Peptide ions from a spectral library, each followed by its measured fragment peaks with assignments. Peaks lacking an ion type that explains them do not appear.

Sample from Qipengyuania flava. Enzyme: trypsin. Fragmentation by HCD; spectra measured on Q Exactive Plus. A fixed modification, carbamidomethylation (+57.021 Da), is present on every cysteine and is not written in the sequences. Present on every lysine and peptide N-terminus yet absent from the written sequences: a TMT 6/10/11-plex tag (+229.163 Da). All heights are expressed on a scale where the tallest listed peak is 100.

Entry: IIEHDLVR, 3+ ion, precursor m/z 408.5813
102.0551	10	imm(E)
110.0713	100	imm(H)
112.0868	3	imm(R-NH3)
158.0920	5	y1-NH3
175.1187	28	y1
201.1226	3	int DL-CO
229.1179	7	int DL
230.1698	19	cleaved tag
249.0986	1	int EH-H2O
253.0925	6	int HD
257.1602	8	y2-NH3
267.1090	2	int EH
274.1866	7	y2
315.2581	11	a1
320.1814	12	y5 2+
343.2533	35	b1
361.7226	8	b4 2+
370.2456	2	y3-NH3
387.2704	26	y3
402.5783	3	precursor-H2O 3+
419.2361	15	b5 2+
428.3410	3	a2
441.2477	2	y7 2+
456.3375	28	b2
484.2858	2	y4-H2O
485.2723	2	y4-NH3
502.2975	39	y4
557.3835	9	a3
585.3802	38	b3
612.3683	2	precursor 2+
639.3555	9	y5
768.3979	3	y6
881.4787	2	y7
Match probability: 0.99

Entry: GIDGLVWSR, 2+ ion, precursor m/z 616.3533
112.0866	16	imm(R-NH3)
158.0917	25	y1-NH3
159.0914	79	imm(W)
175.1186	75	y1
230.1696	93	cleaved tag
245.1238	22	y2-NH3
287.1910	17	b1
372.2800	12	a2
400.2751	12	b2
431.2021	19	y3-NH3
515.3006	74	b3
547.2971	5	y4
572.3245	32	b4
607.3461	18	precursor-H2O 2+
657.4099	26	a5
685.4061	74	b5
717.4026	100	y6
756.4809	7	a6
784.4744	78	b6
832.4240	16	y7
970.5456	11	b7
Match probability: 0.99

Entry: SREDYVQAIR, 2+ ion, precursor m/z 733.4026
136.0757	2	imm(Y)
158.0918	5	y1-NH3
175.1185	46	y1
230.1697	43	cleaved tag
271.1760	5	y2-NH3
342.2124	3	y3-NH3
554.2808	10	b7 2+
589.8028	15	b8 2+
646.3423	12	b9 2+
700.3354	5	b4-NH3
717.3726	22	b4
724.3953	20	precursor-H2O 2+
724.8881	100	precursor-NH3 2+
749.4283	22	y6
863.4009	3	b5-NH3
962.4709	3	b6-NH3
993.4888	5	y8
1090.5475	2	b7-NH3
1107.5573	5	b7
1178.5962	6	b8
1291.6638	11	b9
Match probability: 0.95

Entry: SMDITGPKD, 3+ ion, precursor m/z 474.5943
230.1696	69	cleaved tag
246.1555	5	y2 2+
294.6806	15	y3 2+
317.2011	4	b1
323.1912	4	y4 2+
448.2395	6	b2
491.3015	26	y2
512.3397	5	int GPK
563.2684	100	b3
570.3491	3	y3-H2O
588.3541	19	y3
645.3759	24	y4
676.3511	18	b4
746.4232	5	y5
777.4018	5	b5
Match probability: 0.99

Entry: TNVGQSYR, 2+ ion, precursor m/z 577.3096
112.0870	5	imm(R-NH3)
136.0753	38	imm(Y)
158.0920	15	y1-NH3
175.1185	100	y1
230.1694	69	cleaved tag
303.2217	4	a1
321.1557	7	y2-NH3
331.2170	5	b1
338.1820	6	y2
408.1851	4	y3-NH3
445.2593	8	b2
544.3287	59	b3
568.3079	32	precursor-H2O 2+
601.3453	8	b4
610.2911	7	y5
729.4062	20	b5
816.4357	16	b6
823.4005	7	y7
979.5013	12	b7
Match probability: 0.99

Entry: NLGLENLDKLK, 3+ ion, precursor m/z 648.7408
230.1696	100	cleaved tag
344.2126	29	b1
376.2742	59	y1
423.8118	65	y3 2+
429.3022	7	a2
457.2971	11	b2
489.3589	18	y2
514.3212	20	b3
627.3961	6	b4
642.7332	11	precursor-H2O 3+
643.0667	18	precursor-NH3 3+
659.4098	6	y7 2+
719.4249	13	b9-H2O 2+
728.4364	6	b9 2+
744.4608	11	y9 2+
756.4374	10	b5
800.9999	14	y10 2+
846.6163	6	y3
870.4886	10	b6
1098.6038	20	b8
Match probability: 0.99